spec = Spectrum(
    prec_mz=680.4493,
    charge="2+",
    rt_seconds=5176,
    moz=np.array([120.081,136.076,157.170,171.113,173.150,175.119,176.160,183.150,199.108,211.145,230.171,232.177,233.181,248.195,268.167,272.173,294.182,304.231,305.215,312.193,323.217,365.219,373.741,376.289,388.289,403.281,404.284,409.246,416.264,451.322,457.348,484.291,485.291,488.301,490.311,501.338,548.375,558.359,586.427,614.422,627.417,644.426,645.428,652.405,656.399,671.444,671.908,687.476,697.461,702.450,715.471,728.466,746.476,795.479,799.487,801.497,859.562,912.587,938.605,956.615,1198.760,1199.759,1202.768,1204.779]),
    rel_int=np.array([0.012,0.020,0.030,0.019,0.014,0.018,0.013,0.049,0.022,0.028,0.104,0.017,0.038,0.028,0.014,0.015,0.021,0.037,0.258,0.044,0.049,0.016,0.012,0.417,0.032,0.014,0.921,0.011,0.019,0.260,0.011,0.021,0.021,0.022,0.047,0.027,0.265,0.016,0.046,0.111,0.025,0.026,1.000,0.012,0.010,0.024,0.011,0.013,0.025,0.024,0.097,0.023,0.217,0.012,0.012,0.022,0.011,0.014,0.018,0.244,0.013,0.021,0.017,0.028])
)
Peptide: [TMTpro]-VPITPPK[TMTpro]
Confidence in the match: 99%
Calculated mass: 1358.8783 Da; Bond coverage: 6 of 6; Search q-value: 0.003; Source protein: BBSome complex member BBS2 (Bbs2, Q9CWF6); Observed mass: 1358.884 Da; Order not shown by the fragments: none
Interpreted peaks: 171.113 = int TP-CO, 183.150 = int PI-CO, 199.108 = int TP, 211.145 = int PI, 294.182 = int PIT-H2O, 305.215 = cleaved tag, 312.193 = int PIT, 373.741 = y4(2+), 376.289 = a1, 404.284 = b1, 409.246 = int PITP, 451.322 = y1, 501.338 = b2, 548.375 = y2, 586.427 = a3, 614.422 = b3, 627.417 = y3-H2O, 645.428 = y3, 671.444 = p-H2O(2+), 687.476 = a4, 697.461 = b4-H2O, 715.471 = b4, 728.466 = y4-H2O, 746.476 = y4, 859.562 = y5, 938.605 = y6-H2O, 956.615 = y6

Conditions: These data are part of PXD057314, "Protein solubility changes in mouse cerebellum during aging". Sample from Mus musculus. Sample conditions: run type: fraction series; material: cerebellum; fraction: 20. The enzyme used for digestion was trypsin. Fragmentation by HCD; spectra measured on Orbitrap Exploris 480.